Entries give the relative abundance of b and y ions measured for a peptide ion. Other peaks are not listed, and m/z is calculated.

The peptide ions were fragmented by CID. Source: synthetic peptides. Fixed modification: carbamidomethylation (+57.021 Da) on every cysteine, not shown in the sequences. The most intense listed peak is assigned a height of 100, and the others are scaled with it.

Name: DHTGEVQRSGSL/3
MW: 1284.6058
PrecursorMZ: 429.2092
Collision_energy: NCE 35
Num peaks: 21
132.10 6 y1
219.13 6 y2
253.09 2 b2
270.61 2 b5^2
276.16 2 y3
320.14 26 b6^2
324.18 20 y6^2
363.19 19 y4
373.71 18 y7^2
384.17 31 b7^2
411.16 31 b4
462.22 49 b8^2
505.74 15 b9^2
517.27 2 y10^2
519.29 29 y5
534.25 29 b10^2
540.20 33 b5
577.76 100 b11^2
585.80 2 y11^2
639.27 15 b6
647.35 28 y6

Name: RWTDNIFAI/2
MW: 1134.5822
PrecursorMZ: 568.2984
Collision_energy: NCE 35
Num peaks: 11
203.14 10 y2
350.21 11 y3
444.24 1 b3
463.29 1 y4
467.23 20 b7^2
502.75 100 b8^2
559.26 35 b4
673.31 1 b5
786.39 22 b6
933.46 28 b7
1004.49 20 b8

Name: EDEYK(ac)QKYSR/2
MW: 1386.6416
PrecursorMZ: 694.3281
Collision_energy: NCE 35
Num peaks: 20
245.08 2 b2
262.15 9 y2
374.12 4 b3
425.21 33 y3
426.24 12 y6^2
507.77 38 y7^2
537.18 2 b4
553.31 25 y4
563.76 53 b8^2
572.29 100 y8^2
629.81 25 y9^2
681.37 35 y5
707.29 3 b5
835.35 4 b6
851.47 26 y6
963.44 3 b7
1014.54 12 y7
1126.51 7 b8
1143.58 3 y8
1213.54 4 b9